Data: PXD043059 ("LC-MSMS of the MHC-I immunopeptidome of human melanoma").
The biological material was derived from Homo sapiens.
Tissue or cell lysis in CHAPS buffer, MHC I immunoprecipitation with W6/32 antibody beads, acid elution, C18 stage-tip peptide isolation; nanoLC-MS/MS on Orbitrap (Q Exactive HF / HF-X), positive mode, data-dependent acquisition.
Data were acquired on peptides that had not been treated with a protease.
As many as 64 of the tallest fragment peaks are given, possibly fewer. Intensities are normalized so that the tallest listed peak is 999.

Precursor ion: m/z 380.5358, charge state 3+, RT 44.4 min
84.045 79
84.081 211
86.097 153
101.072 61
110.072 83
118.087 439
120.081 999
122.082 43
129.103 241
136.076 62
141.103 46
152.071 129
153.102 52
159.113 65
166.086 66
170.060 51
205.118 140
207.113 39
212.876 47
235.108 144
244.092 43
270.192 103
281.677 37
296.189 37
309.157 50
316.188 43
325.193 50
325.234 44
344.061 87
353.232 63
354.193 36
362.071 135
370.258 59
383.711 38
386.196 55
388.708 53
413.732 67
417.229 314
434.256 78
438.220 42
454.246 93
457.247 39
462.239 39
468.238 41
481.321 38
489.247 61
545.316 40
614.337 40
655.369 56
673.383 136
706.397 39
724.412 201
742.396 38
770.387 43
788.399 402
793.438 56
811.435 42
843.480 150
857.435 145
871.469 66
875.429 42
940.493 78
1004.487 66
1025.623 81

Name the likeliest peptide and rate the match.
RLM[Oxidation]KQDFSV (very strong)

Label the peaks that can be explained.
immonium Q-NH3 = 84.045, immonium K-NH3 = 84.081, immonium L/I = 86.097, immonium Q = 101.072, y_1 = 118.087, immonium F = 120.081, y_2 = 205.118, int(FS-CO) = 207.113, int(FS) = 235.108, int(QD) = 244.092, b_2 = 270.192, b_3-CH4SO = 353.232, b_6-NH3 2+ = 386.196, b_3 = 417.229, b_7 2+ = 468.238, b_4-CH4SO = 481.321, b_4 = 545.316, b_5-H2O = 655.369, b_5 = 673.383, b_6-CH4SO = 724.412, b_6-H2O = 770.387, b_6 = 788.399, b_8-H2O = 1004.487

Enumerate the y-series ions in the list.
y1 and y2.

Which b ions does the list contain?
b2, b3, b4, b5, b6 and b7.

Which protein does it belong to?
Melanocyte protein PMEL (PMEL, P40967), residues 619 to 627.

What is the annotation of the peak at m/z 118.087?
At m/z 118.087: y_1, corresponding to the last residue (V), charge 1+.